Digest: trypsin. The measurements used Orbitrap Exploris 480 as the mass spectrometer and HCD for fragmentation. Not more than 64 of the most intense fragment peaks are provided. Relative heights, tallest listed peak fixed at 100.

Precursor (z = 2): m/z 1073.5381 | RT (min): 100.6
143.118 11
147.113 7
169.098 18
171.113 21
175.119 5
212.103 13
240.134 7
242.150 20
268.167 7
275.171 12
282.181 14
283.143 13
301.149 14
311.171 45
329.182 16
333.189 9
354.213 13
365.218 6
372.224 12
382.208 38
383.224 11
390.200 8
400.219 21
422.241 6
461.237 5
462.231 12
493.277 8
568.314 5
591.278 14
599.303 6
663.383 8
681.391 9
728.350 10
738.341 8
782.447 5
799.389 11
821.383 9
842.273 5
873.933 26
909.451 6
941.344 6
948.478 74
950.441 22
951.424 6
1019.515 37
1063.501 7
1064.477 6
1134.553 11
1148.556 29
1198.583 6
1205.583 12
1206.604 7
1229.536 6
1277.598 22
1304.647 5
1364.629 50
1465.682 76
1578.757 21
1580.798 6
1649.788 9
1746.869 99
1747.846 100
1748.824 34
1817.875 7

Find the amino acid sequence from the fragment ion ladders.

For the precursor at m/z 1073.5381 in charge state 2+, the neutral mass is 2145.062 Da.

In the y series, reading runs from the C-terminus and begins at water plus a proton (19.018):
y1 175.119: +156.101 = R
y3 333.189: +158.070 = a gap consistent with A + S, or G + T
y4 462.231: +129.042 = E
y5 591.278: +129.047 = E
y6 738.341: +147.063 = F
y8 948.478: +210.137 = a gap consistent with L/I + P
y9 1019.515: +71.037 = A
y10 1148.556: +129.041 = E
y11 1277.598: +129.042 = E
y12 1364.629: +87.031 = S
y13 1465.682: +101.053 = T
y14 1578.757: +113.075 = L/I
y15 1649.788: +71.031 = A
y17 1817.875: +168.087 = a gap consistent with A + P
How far from the last y ion to MH+? 328.19 = residues left unassigned

b ladder, read from the N-terminal end, beginning with a proton (1.007):
b2 171.113: +170.106 = a gap consistent with A + V, or G + L/I
b3 242.150: +71.037 = A
b4 329.182: +87.032 = S
b5 400.219: +71.037 = A
b7 568.314: +168.095 = a gap consistent with A + P
b8 681.391: +113.077 = L/I
b9 782.447: +101.056 = T
b(n) 1198.583: +416.136 = residues left unassigned

The complement of y 1649.788 lies 97.07 from b 400.219: P

These steps get as far as <gap 170.106>ASAPALTSEEA<gap 210.137>FEE<gap 158.070>R, leaving the gaps open. L = Leu or Ile.

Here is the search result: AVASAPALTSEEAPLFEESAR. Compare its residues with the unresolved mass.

170.106 Da is AV, whose residues add up to 170.106.
210.137 Da is PL, whose residues add up to 210.137.
158.070 Da is SA, whose residues add up to 158.069.
Its calculated mass is 2145.059 Da, and the precursor gives 2145.062.

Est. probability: 99%
Peaks accounted for: 175.119 [y1], 333.189 [y3], 462.231 [y4], 591.278 [y5], 738.341 [y6], 948.478 [y8], 1019.515 [y9], 1148.556 [y10], 1277.598 [y11], 1364.629 [y12], 1465.682 [y13], 1578.757 [y14], 1649.788 [y15], 1746.869 [y16], 873.933 [y16^2+], 1817.875 [y17], 909.451 [y17^2+], 171.113 [b2], 242.150 [b3], 329.182 [b4], 400.219 [b5], 568.314 [b7], 681.391 [b8], 782.447 [b9], 1198.583 [b13], 311.171 [b4-18], 382.208 [b5-18], 663.383 [b8-18], 143.118 [a2], 372.224 [a5], 169.098 [internal AP], 240.134 [internal APA], 282.181 [internal PAL], 390.200 [internal LFE], 599.303 [internal PALTSE]